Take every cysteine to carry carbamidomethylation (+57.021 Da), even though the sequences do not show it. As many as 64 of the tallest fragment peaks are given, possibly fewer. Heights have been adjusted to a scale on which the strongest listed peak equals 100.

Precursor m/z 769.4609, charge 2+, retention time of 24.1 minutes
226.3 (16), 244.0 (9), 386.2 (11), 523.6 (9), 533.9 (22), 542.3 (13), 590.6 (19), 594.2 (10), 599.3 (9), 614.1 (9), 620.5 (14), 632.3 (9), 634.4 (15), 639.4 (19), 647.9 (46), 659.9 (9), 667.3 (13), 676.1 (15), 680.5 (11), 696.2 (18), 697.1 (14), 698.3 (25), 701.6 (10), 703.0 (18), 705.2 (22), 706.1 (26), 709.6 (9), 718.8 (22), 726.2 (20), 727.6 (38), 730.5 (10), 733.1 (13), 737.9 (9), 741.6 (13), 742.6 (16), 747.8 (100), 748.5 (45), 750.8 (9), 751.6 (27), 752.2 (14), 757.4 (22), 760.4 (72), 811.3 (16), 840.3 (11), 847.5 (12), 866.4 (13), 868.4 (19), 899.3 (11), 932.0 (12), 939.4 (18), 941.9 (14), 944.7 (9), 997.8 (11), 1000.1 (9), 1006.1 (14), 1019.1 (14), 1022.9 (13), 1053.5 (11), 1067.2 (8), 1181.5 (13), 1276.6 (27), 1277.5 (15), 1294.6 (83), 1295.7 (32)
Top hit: SGYYKVLGKGKLPK
Confidence in the match: firm, 99%
Mods: none
Calculated mass: 1536.9028 Da
Share of listed intensity explained: 37%
Bond coverage: 8 of 13
Protein match: Large ribosomal subunit protein uL15 (RPL27A, P46776)
Residues: 106-119
Protein's organism: Homo sapiens
Neutral mass: 1536.907 Da
Order taken from the database: S1-K5, P13-K14
Annotated peaks:
* 244.0 = y2
* 542.3 = y5
* 727.6 = y7
* 840.3 = y8
* 939.4 = y9
* 599.3 = b5
* 698.3 = b6
* 811.3 = b7
* 868.4 = b8
* 1053.5 = b10
* 1181.5 = b11
* 1294.6 = b12
* 647.9 = b12²⁺
* 1276.6 = b12-H2O
* 760.4 = parent-H2O²⁺
* 1277.5 = b12-H2O 13C
* 1295.7 = b12 13C

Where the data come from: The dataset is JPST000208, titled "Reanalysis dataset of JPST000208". The sample comes from Homo sapiens. Proteolysis was carried out with trypsin. These spectra were measured on LTQ Orbitrap Velos. Fragment masses are of low resolution, good to about 0.5 m/z.